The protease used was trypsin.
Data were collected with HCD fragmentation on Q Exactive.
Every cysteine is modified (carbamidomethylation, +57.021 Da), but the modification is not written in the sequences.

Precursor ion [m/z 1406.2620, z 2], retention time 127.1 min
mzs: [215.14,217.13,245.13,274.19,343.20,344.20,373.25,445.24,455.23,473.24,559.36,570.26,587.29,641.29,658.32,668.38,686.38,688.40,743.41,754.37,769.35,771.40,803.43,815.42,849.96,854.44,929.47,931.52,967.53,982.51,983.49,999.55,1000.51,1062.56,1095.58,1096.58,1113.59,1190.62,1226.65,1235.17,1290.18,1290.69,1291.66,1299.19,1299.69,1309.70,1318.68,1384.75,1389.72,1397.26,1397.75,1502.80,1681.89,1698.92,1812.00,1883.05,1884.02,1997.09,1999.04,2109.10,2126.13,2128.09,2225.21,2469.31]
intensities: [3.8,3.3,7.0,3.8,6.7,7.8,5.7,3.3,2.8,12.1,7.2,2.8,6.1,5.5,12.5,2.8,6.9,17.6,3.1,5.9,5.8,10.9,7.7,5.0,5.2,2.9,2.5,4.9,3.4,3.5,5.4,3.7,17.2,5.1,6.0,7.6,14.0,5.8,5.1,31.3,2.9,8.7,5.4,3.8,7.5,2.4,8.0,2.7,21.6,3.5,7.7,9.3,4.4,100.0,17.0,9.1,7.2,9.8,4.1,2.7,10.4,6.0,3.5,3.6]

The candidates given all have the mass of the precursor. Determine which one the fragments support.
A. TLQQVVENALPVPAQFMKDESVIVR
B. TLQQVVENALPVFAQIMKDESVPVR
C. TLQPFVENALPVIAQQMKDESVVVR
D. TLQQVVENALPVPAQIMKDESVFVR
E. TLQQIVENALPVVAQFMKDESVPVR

C
Ion types: b and y; matched: 6 for A, 9 for B, 29 for C, 6 for D and 9 for E.

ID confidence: 0.99
Labelled peaks:
1698.92: y15+
1235.17: y22++
1389.72: y12+
688.40: y6+
1000.51: b9+
1812.00: y16+
1113.59: b10+
658.32: internal PFVENA
473.24: internal PFVE
2126.13: y19+
1997.09: y18+
1502.80: y13+
1883.05: y17+
1290.69: y23-NH3++
1318.68: y11+
344.20: internal PFV
803.43: y7+
1397.75: prec-NH3++
1096.58: b10-NH3+
1299.69: y23++ isotope
559.36: y5+
245.13: internal PF
686.38: b6+
343.20: b3+
1095.58: b10-H2O+
1190.62: y10+
373.25: y3+
983.49: b9-NH3+
849.96: y15++
1062.56: y9+
1226.65: y22-NH3++
815.42: b7+
931.52: y8+
1681.89: y15-NH3+
1299.19: y23++
274.19: y2+
215.14: b2+
2469.31: y22+
2225.21: y20+
982.51: b9-H2O+
1397.26: prec-H2O++
217.13: internal PF-CO
1290.18: y23-H2O++
668.38: b6-H2O+
2109.10: y19-NH3+
929.47: b8+
1309.70: b12+